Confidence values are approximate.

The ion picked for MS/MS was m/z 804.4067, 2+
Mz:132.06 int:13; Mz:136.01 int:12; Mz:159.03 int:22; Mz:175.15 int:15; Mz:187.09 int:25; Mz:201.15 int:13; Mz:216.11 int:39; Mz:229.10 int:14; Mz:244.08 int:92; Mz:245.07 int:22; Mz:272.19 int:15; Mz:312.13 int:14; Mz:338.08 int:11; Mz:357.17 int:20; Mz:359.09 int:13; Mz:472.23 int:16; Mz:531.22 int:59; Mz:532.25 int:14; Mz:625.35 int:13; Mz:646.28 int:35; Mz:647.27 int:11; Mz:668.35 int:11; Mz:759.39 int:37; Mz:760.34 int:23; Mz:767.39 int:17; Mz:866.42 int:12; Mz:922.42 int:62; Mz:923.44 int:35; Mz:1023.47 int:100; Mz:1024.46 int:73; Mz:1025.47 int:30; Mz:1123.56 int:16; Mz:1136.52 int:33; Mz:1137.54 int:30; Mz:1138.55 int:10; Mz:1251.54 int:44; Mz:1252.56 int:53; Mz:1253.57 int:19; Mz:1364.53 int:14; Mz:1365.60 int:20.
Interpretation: GWLDITYLDENLR
Est. probability: 99%
Could also be: none close
Mods: none; Molecular formula: C73H110N18O23; Calculated mass: 1606.7991 Da; Precursor error: -0.2 ppm; Backbone bonds with an ion: 9 of 12; Observed mass: 1606.799 Da
Fragment ions:
Mz:132.06 int:13 ann:unassigned; Mz:136.01 int:12 ann:immonium Y; Mz:159.03 int:22 ann:immonium W; Mz:175.15 int:15 ann:y1; Mz:187.09 int:25 ann:unassigned; Mz:201.15 int:13 ann:unassigned; Mz:216.11 int:39 ann:a2; Mz:229.10 int:14 ann:unassigned; Mz:244.08 int:92 ann:b2; Mz:245.07 int:22 ann:unassigned; Mz:272.19 int:15 ann:unassigned; Mz:312.13 int:14 ann:unassigned; Mz:338.08 int:11 ann:unassigned; Mz:357.17 int:20 ann:b3; Mz:359.09 int:13 ann:unassigned; Mz:472.23 int:16 ann:b4; Mz:531.22 int:59 ann:y4; Mz:532.25 int:14 ann:y4+i; Mz:625.35 int:13 ann:unassigned; Mz:646.28 int:35 ann:y5; Mz:647.27 int:11 ann:y5+i; Mz:668.35 int:11 ann:b6-H2O; Mz:759.39 int:37 ann:y6; Mz:760.34 int:23 ann:y6+i; Mz:767.39 int:17 ann:unassigned; Mz:866.42 int:12 ann:unassigned; Mz:922.42 int:62 ann:y7; Mz:923.44 int:35 ann:y7+i; Mz:1023.47 int:100 ann:y8; Mz:1024.46 int:73 ann:y8+i; Mz:1025.47 int:30 ann:unassigned; Mz:1123.56 int:16 ann:unassigned; Mz:1136.52 int:33 ann:y9; Mz:1137.54 int:30 ann:unassigned; Mz:1138.55 int:10 ann:unassigned; Mz:1251.54 int:44 ann:y10; Mz:1252.56 int:53 ann:unassigned; Mz:1253.57 int:19 ann:unassigned; Mz:1364.53 int:14 ann:y11; Mz:1365.60 int:20 ann:unassigned.

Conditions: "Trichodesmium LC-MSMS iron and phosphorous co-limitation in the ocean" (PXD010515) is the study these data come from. Organism: Trichodesmium erythraeum IMS101. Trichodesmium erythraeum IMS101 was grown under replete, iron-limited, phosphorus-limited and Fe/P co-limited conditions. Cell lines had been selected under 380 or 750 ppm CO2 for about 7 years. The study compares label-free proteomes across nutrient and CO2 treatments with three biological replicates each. Experimental condition: strain: IMS101. The digesting enzyme was trypsin. The data come from Orbitrap Fusion. Expect fragment mass errors of up to 0.5 m/z.